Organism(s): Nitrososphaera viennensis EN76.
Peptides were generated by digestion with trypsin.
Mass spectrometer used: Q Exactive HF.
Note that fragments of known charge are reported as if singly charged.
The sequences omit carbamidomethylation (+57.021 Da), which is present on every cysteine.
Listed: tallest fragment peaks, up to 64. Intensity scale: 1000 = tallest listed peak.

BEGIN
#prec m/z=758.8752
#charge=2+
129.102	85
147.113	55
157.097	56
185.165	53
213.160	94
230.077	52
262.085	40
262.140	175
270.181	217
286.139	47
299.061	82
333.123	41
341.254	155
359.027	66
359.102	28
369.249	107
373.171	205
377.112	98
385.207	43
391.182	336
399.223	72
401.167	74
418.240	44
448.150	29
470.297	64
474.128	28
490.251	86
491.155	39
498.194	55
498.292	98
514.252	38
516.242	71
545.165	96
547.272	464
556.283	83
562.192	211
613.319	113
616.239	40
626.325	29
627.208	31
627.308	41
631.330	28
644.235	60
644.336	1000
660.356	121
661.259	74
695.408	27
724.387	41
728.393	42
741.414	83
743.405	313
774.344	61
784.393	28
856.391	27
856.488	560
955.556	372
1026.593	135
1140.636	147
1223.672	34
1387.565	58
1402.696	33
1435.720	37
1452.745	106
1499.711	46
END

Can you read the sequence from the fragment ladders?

The precursor appears at m/z 758.8752 with charge 2+; its neutral mass is 1515.736 Da.

y series, read from the C-terminus, starting from water plus a proton (19.018):
y1 147.113: +128.095 = K
y2 262.140: +115.027 = D
y3 418.240: +156.100 = R
y5 644.336: +226.096 = perhaps E + P (order unknown)
y6 743.405: +99.069 = V
y7 856.488: +113.083 = L/I
y8 955.556: +99.068 = V
y9 1026.593: +71.037 = A
y10 1140.636: +114.043 = N
y12 1402.696: +262.060 = perhaps D + M(+15.99) (order unknown)
Whole peptide (MH+) minus the last y ion: 114.05 = N

b series | from N-terminus | start H+ (1.007):
b2 230.077: +229.070 = perhaps D + N (order unknown)
b3 377.112: +147.035 = M(+15.99)
b4 491.155: +114.043 = N
b5 562.192: +71.037 = A
b6 661.259: +99.067 = V
b7 774.344: +113.085 = L/I

The complement of y 1402.696 lies 115.02 from b 230.077: D

Reading, N- to C-terminus: NDM(ox)NAVLV[226.096]RDK (unresolved stretches are given as masses). I and L are not distinguished.

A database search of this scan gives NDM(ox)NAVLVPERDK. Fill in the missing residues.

226.096 Da is PE, whose residues add up to 226.095.
The peptide's calculated mass is 1515.735 Da.

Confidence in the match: high, 99%
Peak assignments: 644.336 -> y5 | 856.488 -> y7 | 955.556 -> y8 | 743.405 -> y6 | 562.192 -> b5 | 262.140 -> y2 | 1140.636 -> y10 | 1026.593 -> y9 | 377.112 -> b3 | 545.165 -> b5-NH3 | 213.160 -> int VL | 129.102 -> y1-H2O | 661.259 -> b6 | 774.344 -> b7 | 644.235 -> b6-NH3 | 498.194 -> b5-CH4SO | 147.113 -> y1 | 185.165 -> int VL-CO | 230.077 -> b2 | 418.240 -> y3 | 333.123 -> int M(ox)NA | 627.308 -> y5-NH3 | 262.085 -> int M(ox)N | 491.155 -> b4 | 1223.672 -> y11-CH4SO | 1402.696 -> y12 | 626.325 -> y5-H2O | 448.150 -> int DM(ox)NA | 474.128 -> b4-NH3 | 359.102 -> b3-H2O | 856.391 -> b8-NH3